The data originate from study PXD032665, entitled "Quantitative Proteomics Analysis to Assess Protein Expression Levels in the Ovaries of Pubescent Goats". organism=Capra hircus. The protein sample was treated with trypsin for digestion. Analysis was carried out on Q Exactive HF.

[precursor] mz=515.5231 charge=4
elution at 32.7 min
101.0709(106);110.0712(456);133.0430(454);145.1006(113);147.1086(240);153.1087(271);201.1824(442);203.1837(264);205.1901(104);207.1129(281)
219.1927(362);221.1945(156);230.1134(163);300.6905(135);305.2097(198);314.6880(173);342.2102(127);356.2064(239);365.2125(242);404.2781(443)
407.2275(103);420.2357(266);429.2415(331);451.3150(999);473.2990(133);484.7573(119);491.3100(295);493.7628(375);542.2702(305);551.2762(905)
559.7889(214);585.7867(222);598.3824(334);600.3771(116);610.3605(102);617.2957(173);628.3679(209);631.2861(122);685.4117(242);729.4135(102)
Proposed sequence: [iTRAQ8plex]-VSHTQEDC[Carbamidomethyl]LSFK[iTRAQ8plex]
Probability: 0.99
Mods: an iTRAQ 8-plex tag on the N-terminus, carbamidomethylation on C8 and an iTRAQ 8-plex tag on K12; Precursor error: -1.6 ppm; Matched intensity: 70%; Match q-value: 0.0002; Neutral mass: 2058.063 Da
Matched peaks:
101.0709(106) [immonium Q];110.0712(456) [immonium H];133.0430(454) [immonium C(cam)];145.1006(113) [?];147.1086(240) [?];153.1087(271) [?];201.1824(442) [?];203.1837(264) [?];205.1901(104) [?];207.1129(281) [?]
219.1927(362) [?];221.1945(156) [?];230.1134(163) [TQ internal];300.6905(135) [?];305.2097(198) [cleaved tag];314.6880(173) [b3^2];342.2102(127) [?];356.2064(239) [b4-H2O^2];365.2125(242) [b4^2];404.2781(443) [b1]
407.2275(103) [?];420.2357(266) [b5-H2O^2];429.2415(331) [b5^2];451.3150(999) [y1];473.2990(133) [b2-H2O];484.7573(119) [b6-H2O^2];491.3100(295) [b2];493.7628(375) [b6^2];542.2702(305) [b7-H2O^2];551.2762(905) [b7^2]
559.7889(214) [?];585.7867(222) [?];598.3824(334) [y2];600.3771(116) [a3];610.3605(102) [b3-H2O];617.2957(173) [?];628.3679(209) [b3];631.2861(122) [b8^2];685.4117(242) [y3];729.4135(102) [b4]